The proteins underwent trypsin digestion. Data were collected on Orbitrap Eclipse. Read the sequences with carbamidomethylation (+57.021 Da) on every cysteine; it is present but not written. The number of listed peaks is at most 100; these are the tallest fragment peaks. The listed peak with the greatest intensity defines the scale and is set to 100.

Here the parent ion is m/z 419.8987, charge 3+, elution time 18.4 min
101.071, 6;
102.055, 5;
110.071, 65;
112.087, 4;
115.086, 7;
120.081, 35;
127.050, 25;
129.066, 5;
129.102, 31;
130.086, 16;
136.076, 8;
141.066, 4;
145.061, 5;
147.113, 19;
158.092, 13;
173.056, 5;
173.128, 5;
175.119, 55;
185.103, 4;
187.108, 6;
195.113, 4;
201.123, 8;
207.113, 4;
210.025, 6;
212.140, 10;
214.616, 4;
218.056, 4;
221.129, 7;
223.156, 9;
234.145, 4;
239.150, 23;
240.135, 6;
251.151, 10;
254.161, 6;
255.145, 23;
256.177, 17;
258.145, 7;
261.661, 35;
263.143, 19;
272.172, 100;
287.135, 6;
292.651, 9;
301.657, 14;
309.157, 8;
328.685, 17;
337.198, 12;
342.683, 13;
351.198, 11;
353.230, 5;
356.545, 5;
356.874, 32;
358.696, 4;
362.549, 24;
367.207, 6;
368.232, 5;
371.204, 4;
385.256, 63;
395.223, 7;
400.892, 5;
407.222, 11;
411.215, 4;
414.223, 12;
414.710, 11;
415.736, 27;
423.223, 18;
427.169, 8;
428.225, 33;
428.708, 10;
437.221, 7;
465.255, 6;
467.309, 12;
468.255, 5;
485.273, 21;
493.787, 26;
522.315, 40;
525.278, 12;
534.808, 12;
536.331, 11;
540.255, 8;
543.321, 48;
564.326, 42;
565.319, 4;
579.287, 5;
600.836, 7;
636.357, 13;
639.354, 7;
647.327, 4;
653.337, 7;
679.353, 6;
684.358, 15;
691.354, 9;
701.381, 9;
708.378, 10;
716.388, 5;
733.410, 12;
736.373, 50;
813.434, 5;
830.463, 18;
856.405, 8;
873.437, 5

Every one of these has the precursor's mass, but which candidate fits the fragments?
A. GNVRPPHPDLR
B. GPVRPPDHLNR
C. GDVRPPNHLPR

It's C: GDVRPPNHLPR.

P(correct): 99%
Fragment assignments:
imm. H 110.071
imm. R-NH3 112.087
a2 145.061
y1-NH3 158.092
b2 173.056
y1 175.119
internal PP 195.113
b4++ 214.616
internal HL-CO 223.156
internal HL 251.151
y2-H2O 254.161
y2-NH3 255.145
internal VR 256.177
y4++ 261.661
b5++ 263.143
y2 272.172
internal PPN 309.157
internal VRP 353.230
y6-NH3++ 358.696
y9+++ 362.549
y6++ 367.207
y3-NH3 368.232
internal DVR 371.204
y3 385.256
y10+++ 400.892
y7-NH3++ 407.222
precursor-NH3+++ 414.223
y7++ 415.736
b4 428.225
b8-NH3++ 428.708
b8++ 437.221
internal RPPN 465.255
internal DVRP 468.255
y8-NH3++ 485.273
y8++ 493.787
y4 522.315
b5 525.278
y9-NH3++ 534.808
y9++ 543.321
y10++ 600.836
y5 636.357
a7 708.378
y6-NH3 716.388
y6 733.410
b7 736.373
y7-NH3 813.434
y7 830.463
b8-NH3 856.405
b8 873.437